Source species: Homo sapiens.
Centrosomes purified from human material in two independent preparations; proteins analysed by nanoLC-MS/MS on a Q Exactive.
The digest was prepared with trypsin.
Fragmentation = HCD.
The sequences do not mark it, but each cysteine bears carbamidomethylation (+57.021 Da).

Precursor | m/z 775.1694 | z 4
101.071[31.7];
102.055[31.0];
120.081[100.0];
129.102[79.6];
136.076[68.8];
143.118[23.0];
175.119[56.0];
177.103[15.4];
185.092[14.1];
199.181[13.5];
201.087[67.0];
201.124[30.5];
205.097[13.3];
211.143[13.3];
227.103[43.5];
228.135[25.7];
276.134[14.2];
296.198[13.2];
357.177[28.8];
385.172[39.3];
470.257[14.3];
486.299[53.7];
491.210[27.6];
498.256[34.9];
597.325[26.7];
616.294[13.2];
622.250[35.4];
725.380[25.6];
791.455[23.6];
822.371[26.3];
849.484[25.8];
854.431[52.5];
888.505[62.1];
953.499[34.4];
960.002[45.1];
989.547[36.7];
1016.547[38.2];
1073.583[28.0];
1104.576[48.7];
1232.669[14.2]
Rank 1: SPAEIVQEVLLSSGEAALAKDTPPAHPITR
Assignment confidence: very strong
Next best: -
Modified residues: none; Elemental formula: C136H225N37O45; Precursor error: +1.0 ppm; Bonds covered: 16 of 29; Measured neutral mass: 3096.648 Da
Fragment annotation: imm(Q) (101.07); imm(E) (102.06); y1 (175.12); b2 (185.09); internal AE (201.09); internal LS (201.12); internal PI (211.14); a3 (228.14); a4 (357.18); b4 (385.17); y4 (486.30); b5 (498.26); b6 (597.33); b7 (725.38); y7 (791.46); b8 (854.43); y8 (888.51); b9 (953.50); y19²⁺ (960.00); y9 (989.55); y20²⁺ (1016.55); y10 (1104.58); y11 (1232.67)